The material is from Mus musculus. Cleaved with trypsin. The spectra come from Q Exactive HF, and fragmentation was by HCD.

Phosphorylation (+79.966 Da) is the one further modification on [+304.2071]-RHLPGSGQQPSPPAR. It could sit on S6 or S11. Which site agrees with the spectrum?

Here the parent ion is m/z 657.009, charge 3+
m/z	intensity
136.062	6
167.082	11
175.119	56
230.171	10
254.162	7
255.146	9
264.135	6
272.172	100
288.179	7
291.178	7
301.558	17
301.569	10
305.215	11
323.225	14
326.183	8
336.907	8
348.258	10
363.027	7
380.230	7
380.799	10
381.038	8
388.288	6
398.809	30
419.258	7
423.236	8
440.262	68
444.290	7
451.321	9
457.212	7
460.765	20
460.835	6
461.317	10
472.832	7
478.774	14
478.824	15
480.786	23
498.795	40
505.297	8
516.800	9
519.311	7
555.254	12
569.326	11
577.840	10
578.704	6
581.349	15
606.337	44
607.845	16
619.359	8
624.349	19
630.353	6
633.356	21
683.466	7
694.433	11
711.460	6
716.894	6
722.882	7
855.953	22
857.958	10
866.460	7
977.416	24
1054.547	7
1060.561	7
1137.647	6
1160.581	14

Position of the modification: S11. Written out: [+304.2071]-RHLPGSGQQPS[+79.9663]PPAR. S11, not S6, is consistent with b7++ at 505.297, b8++ at 569.326 and b9++ at 633.356.

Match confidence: almost certain, 99%
Peaks accounted for:
175.12 → y1+
255.15 → y5-H3PO4++
291.18 → b2-NH3++
305.22 → intact tag
326.18 → y3-NH3+
423.24 → y4-NH3+
440.26 → y4+
461.32 → b1+
505.30 → b7++
555.25 → internal PGSGQQ
569.33 → b8++
581.35 → b2-NH3+
606.34 → y6-H3PO4+
624.35 → precursor-H3PO4+++
633.36 → b9++
683.47 → a3+
694.43 → b3-NH3+
711.46 → b3+
1137.65 → b8+
1160.58 → y12-H3PO4+